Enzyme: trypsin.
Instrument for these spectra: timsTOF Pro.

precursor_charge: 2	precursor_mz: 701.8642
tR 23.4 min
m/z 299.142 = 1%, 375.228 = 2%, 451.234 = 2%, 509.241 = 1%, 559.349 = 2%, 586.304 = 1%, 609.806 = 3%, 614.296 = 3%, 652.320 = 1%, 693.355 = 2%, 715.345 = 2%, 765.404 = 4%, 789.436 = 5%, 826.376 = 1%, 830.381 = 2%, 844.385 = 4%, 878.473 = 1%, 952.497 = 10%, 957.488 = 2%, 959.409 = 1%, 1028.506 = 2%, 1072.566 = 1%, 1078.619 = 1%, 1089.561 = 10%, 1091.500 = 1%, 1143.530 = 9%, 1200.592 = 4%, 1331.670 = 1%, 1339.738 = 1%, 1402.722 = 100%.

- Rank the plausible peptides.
  1. ALEHYTELADLK - 99%

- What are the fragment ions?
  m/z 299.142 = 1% ?, 375.228 = 2% y3, 451.234 = 2% b4, 509.241 = 1% ?, 559.349 = 2% y5, 586.304 = 1% a5, 609.806 = 3% y10^2, 614.296 = 3% b5, 652.320 = 1% ?, 693.355 = 2% p-NH3^2, 715.345 = 2% b6, 765.404 = 4% ?, 789.436 = 5% y7, 826.376 = 1% b7-H2O, 830.381 = 2% ?, 844.385 = 4% b7, 878.473 = 1% ?, 952.497 = 10% y8, 957.488 = 2% ?, 959.409 = 1% ?, 1028.506 = 2% b9, 1072.566 = 1% ?, 1078.619 = 1% ?, 1089.561 = 10% y9, 1091.500 = 1% ?, 1143.530 = 9% b10, 1200.592 = 4% y10-H2O, 1331.670 = 1% y11, 1339.738 = 1% ?, 1402.722 = 100% p.

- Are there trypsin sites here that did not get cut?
  No.